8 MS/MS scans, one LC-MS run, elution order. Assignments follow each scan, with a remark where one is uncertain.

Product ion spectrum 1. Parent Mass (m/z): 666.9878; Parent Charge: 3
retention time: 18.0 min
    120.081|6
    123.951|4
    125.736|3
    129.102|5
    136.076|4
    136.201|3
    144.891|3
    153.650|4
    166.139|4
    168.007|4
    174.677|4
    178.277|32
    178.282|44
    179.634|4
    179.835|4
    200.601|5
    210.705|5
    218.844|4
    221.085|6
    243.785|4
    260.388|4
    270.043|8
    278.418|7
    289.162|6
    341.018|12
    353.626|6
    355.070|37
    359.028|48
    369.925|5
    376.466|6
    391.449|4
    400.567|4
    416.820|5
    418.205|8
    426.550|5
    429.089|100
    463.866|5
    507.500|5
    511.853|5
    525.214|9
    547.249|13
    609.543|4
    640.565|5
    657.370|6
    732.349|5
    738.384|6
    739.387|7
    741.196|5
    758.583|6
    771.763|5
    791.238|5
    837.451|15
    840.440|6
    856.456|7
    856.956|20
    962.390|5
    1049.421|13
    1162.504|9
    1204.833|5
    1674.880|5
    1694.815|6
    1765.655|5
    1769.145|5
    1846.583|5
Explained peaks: no assignments
Sequence: unknown
Observed mass: 1997.942 Da

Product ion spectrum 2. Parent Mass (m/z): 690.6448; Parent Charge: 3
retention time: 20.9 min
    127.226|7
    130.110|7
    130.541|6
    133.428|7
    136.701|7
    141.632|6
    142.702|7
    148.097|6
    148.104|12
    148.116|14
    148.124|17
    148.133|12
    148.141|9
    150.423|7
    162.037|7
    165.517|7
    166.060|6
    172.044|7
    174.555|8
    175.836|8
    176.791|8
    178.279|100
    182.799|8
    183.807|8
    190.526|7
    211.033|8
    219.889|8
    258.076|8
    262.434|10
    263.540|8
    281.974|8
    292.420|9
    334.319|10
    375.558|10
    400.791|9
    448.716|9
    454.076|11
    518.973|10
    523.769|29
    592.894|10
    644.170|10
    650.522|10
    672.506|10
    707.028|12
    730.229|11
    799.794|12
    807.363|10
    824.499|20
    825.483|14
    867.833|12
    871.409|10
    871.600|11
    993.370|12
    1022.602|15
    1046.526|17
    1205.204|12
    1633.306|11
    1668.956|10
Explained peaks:
* 871.409 = y7+
Sequence: C[+71.0371]KAPEMSFFSDAMLMYK, probability 60%
Observed mass: 2068.913 Da

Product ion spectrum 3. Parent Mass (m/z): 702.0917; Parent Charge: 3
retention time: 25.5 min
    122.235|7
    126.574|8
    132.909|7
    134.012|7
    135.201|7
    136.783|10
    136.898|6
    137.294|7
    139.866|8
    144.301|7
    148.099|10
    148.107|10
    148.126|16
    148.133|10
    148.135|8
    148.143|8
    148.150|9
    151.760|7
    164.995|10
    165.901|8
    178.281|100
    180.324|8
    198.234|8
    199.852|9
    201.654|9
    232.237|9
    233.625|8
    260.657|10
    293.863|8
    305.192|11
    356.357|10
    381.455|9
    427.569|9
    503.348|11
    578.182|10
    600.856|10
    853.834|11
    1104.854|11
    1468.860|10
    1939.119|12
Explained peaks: no assignments
Sequence: not identified
Observed mass: 2103.253 Da

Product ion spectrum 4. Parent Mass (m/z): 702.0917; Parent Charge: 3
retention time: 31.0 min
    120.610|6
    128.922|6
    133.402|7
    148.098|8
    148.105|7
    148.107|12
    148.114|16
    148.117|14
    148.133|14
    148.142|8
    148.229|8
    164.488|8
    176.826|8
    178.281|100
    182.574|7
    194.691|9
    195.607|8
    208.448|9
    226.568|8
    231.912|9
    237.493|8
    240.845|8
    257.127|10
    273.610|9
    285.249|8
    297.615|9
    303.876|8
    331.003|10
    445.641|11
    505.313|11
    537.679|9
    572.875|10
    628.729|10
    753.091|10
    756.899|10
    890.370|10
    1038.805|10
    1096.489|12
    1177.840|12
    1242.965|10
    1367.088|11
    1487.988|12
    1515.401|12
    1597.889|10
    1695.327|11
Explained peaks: no assignments
Sequence: unassigned
Observed mass: 2103.253 Da

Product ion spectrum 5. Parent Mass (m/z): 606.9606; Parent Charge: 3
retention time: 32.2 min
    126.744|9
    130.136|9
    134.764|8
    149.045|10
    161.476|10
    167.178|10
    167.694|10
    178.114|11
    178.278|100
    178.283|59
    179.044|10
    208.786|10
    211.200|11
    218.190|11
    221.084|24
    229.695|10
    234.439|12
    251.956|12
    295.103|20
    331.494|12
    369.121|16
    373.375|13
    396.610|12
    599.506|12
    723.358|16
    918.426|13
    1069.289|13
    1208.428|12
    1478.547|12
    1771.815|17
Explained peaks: no assignments
Sequence: no confident match
Observed mass: 1817.860 Da

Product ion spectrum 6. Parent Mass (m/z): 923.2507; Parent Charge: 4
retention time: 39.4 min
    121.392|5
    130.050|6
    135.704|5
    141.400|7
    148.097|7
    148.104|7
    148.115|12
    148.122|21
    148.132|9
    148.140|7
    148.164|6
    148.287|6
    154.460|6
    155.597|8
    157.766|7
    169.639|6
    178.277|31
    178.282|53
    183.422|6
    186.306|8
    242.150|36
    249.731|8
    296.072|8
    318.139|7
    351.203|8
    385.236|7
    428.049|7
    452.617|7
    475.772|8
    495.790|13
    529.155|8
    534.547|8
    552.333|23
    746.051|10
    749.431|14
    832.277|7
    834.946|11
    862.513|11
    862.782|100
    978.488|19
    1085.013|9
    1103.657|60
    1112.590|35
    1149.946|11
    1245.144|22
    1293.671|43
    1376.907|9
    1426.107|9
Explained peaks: no assignments
Sequence: unidentified
Observed mass: 3688.974 Da

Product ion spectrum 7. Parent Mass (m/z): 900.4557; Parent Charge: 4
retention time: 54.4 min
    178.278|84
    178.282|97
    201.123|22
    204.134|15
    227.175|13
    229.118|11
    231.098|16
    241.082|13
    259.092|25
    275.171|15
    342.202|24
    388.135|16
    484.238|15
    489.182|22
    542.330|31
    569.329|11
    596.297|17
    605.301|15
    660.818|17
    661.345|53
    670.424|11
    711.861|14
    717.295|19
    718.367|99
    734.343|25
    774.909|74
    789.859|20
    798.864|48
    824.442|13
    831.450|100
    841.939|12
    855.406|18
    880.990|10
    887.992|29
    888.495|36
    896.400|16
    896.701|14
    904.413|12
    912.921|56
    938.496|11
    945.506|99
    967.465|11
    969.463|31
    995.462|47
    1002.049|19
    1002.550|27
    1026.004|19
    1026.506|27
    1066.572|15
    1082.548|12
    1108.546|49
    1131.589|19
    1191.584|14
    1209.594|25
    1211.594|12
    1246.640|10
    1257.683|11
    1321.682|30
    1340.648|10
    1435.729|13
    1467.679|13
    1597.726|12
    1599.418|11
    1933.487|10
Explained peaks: no assignments
Sequence: none found
Observed mass: 3597.794 Da

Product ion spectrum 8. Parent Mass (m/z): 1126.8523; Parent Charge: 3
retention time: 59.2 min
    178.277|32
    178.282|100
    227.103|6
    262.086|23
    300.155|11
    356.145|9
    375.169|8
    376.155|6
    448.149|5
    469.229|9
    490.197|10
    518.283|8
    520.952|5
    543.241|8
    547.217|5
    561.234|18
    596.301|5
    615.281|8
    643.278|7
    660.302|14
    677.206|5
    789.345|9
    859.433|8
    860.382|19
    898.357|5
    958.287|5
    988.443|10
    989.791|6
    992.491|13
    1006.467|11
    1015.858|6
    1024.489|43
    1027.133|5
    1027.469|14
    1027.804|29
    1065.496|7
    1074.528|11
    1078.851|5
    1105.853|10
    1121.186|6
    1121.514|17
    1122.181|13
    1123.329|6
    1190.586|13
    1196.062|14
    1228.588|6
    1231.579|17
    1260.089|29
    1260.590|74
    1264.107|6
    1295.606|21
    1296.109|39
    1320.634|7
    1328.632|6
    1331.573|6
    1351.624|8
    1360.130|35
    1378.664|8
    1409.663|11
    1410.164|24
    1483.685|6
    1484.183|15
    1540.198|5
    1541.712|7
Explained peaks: no assignments
Sequence: no reliable match
Observed mass: 3377.535 Da

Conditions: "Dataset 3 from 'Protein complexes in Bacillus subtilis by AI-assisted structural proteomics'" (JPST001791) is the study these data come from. Origin (species): Bacillus subtilis subsp. subtilis str. 168. Conditions of this sample: strain: 168; material: cells, soluble proteome; treatment: in-cell crosslinking with DSSO; extract: crosslinked peptides enriched by cation exchange and size exclusion chromatography. Proteins were subjected to digestion with trypsin. Measurements were performed with Orbitrap Fusion Lumos as the instrument.